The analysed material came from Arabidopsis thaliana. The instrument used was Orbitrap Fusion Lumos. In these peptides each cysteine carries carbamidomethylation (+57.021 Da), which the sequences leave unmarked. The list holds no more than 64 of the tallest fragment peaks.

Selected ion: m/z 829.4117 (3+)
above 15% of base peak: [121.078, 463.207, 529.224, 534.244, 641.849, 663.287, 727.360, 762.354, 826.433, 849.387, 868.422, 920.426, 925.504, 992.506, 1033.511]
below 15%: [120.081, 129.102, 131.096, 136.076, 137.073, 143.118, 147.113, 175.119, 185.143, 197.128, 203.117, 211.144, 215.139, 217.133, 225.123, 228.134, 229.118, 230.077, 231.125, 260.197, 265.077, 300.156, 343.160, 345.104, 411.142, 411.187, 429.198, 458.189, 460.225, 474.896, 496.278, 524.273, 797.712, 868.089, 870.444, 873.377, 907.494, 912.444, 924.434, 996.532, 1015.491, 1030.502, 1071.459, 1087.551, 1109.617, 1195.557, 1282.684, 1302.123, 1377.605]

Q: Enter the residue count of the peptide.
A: Residue count: 23.

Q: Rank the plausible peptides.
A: {"EIEGIGQVVALDNDLASVEACQR": "99%"}

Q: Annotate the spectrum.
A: 849.387: y7+; 920.426: y8+; 663.287: y5+; 534.244: y4+; 762.354: y6+; 463.207: y3+; 826.433: b8+; 925.504: b9+; 1033.511: y9+; 727.360: b7+; 345.104: DND internal; 215.139: a2+; 458.189: LDND internal; 228.134: QV internal; 429.198: b4+; 411.187: b4-H2O+; 343.160: LDN internal; 996.532: b10+; 300.156: IEG internal; 175.119: y1+; 1015.491: y9-H2O+; 1377.605: y12+; 907.494: b9-H2O+; 524.273: b5-H2O+; 229.118: LD internal; 230.077: DN internal; 1109.617: b11+; 225.123: b2-H2O+

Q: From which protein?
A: tRNA (guanine(26)-N(2))-dimethyltransferase 2 (At3g02320, Q9SRU7), residues 141 to 163.

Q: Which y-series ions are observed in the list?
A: y1, y3, y4, y5, y6, y7, y8, y9 and y12.